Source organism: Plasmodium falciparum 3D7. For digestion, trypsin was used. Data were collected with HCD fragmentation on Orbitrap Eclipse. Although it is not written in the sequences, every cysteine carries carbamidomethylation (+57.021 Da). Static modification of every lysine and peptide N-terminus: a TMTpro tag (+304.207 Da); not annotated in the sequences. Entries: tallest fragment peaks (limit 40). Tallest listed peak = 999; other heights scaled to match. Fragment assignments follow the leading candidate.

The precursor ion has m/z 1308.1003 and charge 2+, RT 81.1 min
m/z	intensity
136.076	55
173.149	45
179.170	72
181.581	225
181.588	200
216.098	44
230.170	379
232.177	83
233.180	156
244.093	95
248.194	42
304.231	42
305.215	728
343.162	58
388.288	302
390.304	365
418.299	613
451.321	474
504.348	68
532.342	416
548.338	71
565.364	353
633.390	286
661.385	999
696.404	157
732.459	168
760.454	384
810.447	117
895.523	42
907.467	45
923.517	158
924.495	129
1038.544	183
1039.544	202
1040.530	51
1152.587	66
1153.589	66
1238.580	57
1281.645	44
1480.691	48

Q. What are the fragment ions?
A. 451.321 = y1; 565.364 = y2; 696.404 = y3; 810.447 = y4; 924.495 = y5; 418.299 = b1; 532.342 = b2; 661.385 = b3; 760.454 = b4; 923.517 = b5; 1038.544 = b6; 1152.587 = b7; 548.338 = y2-17; 907.467 = y5-17; 390.304 = a1; 504.348 = a2; 633.390 = a3; 732.459 = a4; 895.523 = a5; 216.098 = int NE-28; 244.093 = int NE; 343.162 = int NEV; 136.076 = immonium Y; 305.215 = whole tag; 1039.544 = b6 M+1; 1153.589 = b7 M+1

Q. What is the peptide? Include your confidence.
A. LNEVYDNQS[Phospho]EDNNMNK
Confidence: firm, 99%
Next best: none in contention

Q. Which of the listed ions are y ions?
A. y1, y2, y3, y4 and y5.

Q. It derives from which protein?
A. Ras-related protein Rab-11B (PF3D7_1340700, C0H5G2), residues 210 to 225.